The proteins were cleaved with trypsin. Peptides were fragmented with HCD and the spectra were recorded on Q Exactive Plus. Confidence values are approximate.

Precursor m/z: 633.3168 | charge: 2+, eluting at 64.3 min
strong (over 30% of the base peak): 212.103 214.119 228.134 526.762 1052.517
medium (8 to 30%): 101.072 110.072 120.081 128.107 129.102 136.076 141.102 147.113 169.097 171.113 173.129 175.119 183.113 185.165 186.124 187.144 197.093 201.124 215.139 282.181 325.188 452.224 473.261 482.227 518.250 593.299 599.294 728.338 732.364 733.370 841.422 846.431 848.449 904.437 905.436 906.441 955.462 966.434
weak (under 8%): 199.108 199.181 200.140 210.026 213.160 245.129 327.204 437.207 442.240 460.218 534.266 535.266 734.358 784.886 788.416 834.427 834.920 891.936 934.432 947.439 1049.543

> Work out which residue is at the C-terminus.
Residue: arginine (R).

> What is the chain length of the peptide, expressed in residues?
Residues: 10.

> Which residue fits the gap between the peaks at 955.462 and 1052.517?
The two peaks differ by 97.055; this matches proline (P), residue mass 97.053.

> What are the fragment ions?
175.119,y1
452.224,y3
599.294,y4
728.338,y5
841.422,y6
955.462,y7
1052.517,y8
526.762,y8++
214.119,b2
518.250,y8-NH3++
197.093,b2-NH3
186.124,a2
200.140,int. NL-CO
212.103,int. NP
228.134,int. NL
325.188,int. PNL
120.081,immonium F
136.076,immonium Y

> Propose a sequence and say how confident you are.
VNPNLEFYNR [near certain]